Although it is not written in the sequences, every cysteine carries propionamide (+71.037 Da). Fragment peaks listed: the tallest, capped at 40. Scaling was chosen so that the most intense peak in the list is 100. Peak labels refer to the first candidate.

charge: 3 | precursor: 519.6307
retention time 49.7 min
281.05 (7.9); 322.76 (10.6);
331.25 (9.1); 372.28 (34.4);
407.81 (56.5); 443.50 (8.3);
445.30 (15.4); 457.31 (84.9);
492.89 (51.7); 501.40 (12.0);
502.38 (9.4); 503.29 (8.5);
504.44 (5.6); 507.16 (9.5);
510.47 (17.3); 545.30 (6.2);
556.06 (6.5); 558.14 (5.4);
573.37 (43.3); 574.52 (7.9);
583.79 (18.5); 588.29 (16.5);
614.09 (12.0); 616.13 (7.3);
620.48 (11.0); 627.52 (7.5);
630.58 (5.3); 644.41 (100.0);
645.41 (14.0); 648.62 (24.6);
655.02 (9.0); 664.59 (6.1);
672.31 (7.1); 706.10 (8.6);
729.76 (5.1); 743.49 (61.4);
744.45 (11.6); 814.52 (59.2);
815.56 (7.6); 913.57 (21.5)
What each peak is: [(331.25, "y3"), (445.30, "y4"), (573.37, "y5"), (507.16, "y10^2"), (620.48, "y12^2"), (545.30, "b5"), (492.89, "b10^2"), (614.09, "b12^2"), (706.10, "b14^2"), (322.76, "y6^2 or b6^2"), (372.28, "y7^2 or b7^2"), (407.81, "y8^2 or b8^2"), (457.31, "y9^2 or b9^2"), (644.41, "y6 or b6"), (743.49, "y7 or b7"), (814.52, "y8 or b8"), (913.57, "y9 or b9"), (574.52, "y5 iso1")]
Candidate: LFGQVVVAVAQNPSK (prob. 99%)
Modified residues: none
Calculated mass: 1555.8722 Da
Error: -1.3 ppm
Share of listed intensity explained: 73%
Backbone bonds with an ion: 6 of 14
Neutral mass: 1555.870 Da

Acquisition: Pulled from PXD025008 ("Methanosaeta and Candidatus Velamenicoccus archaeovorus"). The proteins were cleaved with trypsin. Acquired on LTQ Orbitrap Velos with CID. Low-resolution MS/MS; allow 0.5 m/z on fragment masses.